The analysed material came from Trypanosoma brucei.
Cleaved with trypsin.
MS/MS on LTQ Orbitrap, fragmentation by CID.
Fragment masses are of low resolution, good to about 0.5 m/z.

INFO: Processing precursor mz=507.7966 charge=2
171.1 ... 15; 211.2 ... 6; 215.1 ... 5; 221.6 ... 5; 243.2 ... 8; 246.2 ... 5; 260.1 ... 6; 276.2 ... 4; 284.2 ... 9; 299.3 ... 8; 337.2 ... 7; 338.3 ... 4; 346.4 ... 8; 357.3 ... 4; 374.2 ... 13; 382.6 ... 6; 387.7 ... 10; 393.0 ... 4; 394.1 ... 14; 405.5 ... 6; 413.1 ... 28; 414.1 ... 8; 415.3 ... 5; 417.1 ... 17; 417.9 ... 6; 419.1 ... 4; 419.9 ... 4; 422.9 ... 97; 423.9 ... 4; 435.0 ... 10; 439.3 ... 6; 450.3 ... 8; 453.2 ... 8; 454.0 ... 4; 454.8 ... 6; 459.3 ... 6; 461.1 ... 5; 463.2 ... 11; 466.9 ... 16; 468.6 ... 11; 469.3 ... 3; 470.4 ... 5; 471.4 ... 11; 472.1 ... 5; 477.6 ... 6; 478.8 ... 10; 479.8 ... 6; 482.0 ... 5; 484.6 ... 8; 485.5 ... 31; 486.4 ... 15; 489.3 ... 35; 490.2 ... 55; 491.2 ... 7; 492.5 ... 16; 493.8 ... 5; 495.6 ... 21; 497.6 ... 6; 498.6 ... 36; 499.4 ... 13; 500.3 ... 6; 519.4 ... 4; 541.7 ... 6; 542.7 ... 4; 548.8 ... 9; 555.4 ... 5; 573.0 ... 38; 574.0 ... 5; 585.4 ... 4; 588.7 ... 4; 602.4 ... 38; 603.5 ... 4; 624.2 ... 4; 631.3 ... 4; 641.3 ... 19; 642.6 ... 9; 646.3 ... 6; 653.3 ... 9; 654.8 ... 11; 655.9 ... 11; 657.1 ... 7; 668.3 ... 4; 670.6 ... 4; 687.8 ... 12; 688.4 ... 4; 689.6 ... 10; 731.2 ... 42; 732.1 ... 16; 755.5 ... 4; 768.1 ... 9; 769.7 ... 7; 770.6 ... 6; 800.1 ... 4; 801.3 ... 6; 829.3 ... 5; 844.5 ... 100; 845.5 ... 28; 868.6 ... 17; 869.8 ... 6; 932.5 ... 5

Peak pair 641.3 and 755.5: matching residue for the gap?
The step is 114.2; asparagine (N) has residue mass 114.0 and matches it.

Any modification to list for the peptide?
Negative.

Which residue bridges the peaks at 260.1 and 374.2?
The match is asparagine (N): gap 114.1, residue mass 114.0.

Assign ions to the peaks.
y2 (260.1) | y3 (374.2) | y5 (602.4) | y7 (844.5) | y7++ (422.9) | b2 (171.1) | b3 (284.2) | b4 (413.1) | b6 (641.3) | b7 (755.5) | b8 (868.6) | y2-NH3 or y4-H2O++ (243.2) | p-H2O++ (498.6) | b4 M+1 (414.1) | y5 M+1 (603.5) | y7 M+1 (845.5)

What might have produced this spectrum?
AVLEVENIK
Probability: 99%